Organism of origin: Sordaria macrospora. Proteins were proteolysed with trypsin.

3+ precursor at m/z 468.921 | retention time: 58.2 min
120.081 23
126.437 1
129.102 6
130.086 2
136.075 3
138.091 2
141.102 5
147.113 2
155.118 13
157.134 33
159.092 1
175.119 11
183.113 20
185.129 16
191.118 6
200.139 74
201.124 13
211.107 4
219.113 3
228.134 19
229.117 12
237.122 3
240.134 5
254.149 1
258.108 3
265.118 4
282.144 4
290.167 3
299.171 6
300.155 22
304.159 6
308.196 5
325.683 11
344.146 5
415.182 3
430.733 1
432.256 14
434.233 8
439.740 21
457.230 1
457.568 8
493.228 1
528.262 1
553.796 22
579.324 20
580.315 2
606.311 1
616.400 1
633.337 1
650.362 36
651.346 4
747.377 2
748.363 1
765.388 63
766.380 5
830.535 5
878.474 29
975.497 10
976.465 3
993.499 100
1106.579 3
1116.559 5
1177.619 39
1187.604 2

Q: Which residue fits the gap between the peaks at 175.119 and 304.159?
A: It works out to 129.040, which fits glutamate (E) (residue mass 129.043).

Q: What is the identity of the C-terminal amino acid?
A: Arginine (R).

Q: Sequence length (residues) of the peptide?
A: Number of residues: 12.

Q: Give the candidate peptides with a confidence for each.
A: NLALDLDAFKER, probability 99%

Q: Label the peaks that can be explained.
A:
120.08,F immonium
157.13,internal LA-CO
175.12,y1
185.13,internal LA
191.12,internal AF-CO
200.14,a2
201.12,internal LD-CO
211.11,b2-NH3
219.11,internal AF
228.13,b2
229.12,internal LD
282.14,b3-NH3
290.17,y4^2+
299.17,b3
300.16,internal ALD
304.16,y2
325.68,y5^2+
344.15,internal DLD
415.18,internal DLDA
430.73,y7-H2O^2+
432.26,y3
439.74,y7^2+
457.23,internal LDLD
553.80,y9^2+
579.32,y4
633.34,y5-NH3
650.36,y5
747.38,y6-H2O
748.36,y6-NH3
765.39,y6
878.47,y7
975.50,y8-H2O
976.47,y8-NH3
993.50,y8
1106.58,y9
1177.62,y10

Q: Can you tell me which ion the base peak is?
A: What appears at m/z 993.499 is y8, namely the last 8 residues (DLDAFKER), charge 1+.

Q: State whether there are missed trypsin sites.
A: The chain stayed uncut after K10, which makes 1.

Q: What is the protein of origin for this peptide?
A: D-3-phosphoglycerate dehydrogenase (SMACR_01573, A0A8S9A2F5), residues 116 to 127.